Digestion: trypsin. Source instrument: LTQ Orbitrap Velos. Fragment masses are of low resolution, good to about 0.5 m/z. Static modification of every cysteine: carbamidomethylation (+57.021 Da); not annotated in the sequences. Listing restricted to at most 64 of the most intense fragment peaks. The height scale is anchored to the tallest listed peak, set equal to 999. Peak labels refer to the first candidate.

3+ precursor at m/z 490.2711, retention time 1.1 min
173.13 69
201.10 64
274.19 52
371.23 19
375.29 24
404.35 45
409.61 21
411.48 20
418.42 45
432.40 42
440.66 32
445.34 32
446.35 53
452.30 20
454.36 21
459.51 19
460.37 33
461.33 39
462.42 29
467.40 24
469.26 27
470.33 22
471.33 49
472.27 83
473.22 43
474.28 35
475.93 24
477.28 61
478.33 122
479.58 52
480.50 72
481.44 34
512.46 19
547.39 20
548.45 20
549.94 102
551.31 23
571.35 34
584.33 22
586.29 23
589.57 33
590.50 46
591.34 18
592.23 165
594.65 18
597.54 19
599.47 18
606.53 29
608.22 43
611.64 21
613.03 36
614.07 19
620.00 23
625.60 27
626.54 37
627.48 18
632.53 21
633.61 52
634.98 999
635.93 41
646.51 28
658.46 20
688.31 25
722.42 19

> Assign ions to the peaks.
460.37 = y4, 549.94 = y10²⁺, 634.98 = y12²⁺, 201.10 = b2, 472.27 = b5, 722.42 = b7, 592.23 = b6-NH3

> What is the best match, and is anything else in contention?
SLGITHIISSDLGR
Conf.: 0.99

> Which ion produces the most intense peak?
The peak at m/z 634.98 is y12²⁺: the last 12 residues (GITHIISSDLGR), charge 2+.